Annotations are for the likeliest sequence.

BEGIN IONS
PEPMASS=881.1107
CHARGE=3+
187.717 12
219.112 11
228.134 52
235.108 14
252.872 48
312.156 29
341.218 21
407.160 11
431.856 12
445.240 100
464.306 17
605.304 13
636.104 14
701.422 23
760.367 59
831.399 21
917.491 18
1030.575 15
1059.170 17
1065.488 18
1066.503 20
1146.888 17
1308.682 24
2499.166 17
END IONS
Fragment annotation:
445.240: y5
760.367: y7 +WE
831.399: y8 +A
1065.488: y10 +SF
605.304: b6-H2O
312.156: int. PVD
Leading candidate: (-17.03)-QIPVDSLEMKEPIISFAWEPGGSK
Confidence: low, 60%

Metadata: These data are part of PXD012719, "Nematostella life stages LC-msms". Sample: Nematostella vectensis. The digest was prepared with trypsin. The instrument was Q Exactive. Fragment peaks have been charge-reduced to 1+ wherever their charge could be determined.